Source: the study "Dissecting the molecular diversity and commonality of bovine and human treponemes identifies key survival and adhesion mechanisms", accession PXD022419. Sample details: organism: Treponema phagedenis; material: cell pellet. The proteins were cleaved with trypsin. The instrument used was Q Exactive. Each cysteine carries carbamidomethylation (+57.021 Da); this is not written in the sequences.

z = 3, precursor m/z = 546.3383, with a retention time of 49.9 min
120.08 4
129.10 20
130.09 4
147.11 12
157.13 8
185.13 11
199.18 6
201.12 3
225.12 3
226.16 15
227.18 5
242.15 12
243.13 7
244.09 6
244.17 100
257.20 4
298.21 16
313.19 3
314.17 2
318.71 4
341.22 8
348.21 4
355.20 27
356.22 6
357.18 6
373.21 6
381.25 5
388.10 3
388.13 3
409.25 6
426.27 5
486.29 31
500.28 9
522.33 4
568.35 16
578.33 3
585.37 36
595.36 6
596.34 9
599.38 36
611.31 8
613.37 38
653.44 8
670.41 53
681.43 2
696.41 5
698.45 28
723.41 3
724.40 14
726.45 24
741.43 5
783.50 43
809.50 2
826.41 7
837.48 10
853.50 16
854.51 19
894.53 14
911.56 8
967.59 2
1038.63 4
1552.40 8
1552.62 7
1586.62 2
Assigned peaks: {"y2": 244.17, "y6": 670.41, "y7": 783.50, "b5": 613.37, "y5": 599.38, "a5": 585.37, "y4": 486.29, "a6": 698.45, "y3-H2O": 355.20, "b6": 726.45, "b2++": 129.10, "b7": 854.51, "int LAI": 298.21, "y2-H2O": 226.16, "y8-NH3": 894.53, "y1": 147.11, "int LQ": 242.15, "int LA": 185.13, "b7-NH3": 837.48, "b4": 500.28, "b5-NH3": 596.34, "int LA-CO": 157.13, "y8": 911.56, "int EI": 243.13, "int NE": 244.09, "y3": 373.21, "int EIL": 356.22, "b5-H2O": 595.36, "int IL-CO": 199.18, "int NEI": 357.18, "int LQLA": 426.27, "int IL": 227.18, "y1-NH3": 130.09, "b2": 257.20, "b9": 1038.63, "int EI-H2O": 225.12, "int QLA": 313.19, "b8": 967.59}
Match: KKNEILQLAILEPK (confidence 99%)
Modifications: none
Formula: C75H133N19O21
Monoisotopic mass: 1635.9923 Da
Mass error: +0.4 ppm
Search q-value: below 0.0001
Protein: Component of SufBCD complex, ATP-binding component of ABC superfamily (sufC, A0A0B7GTI4)
Observed mass: 1635.993 Da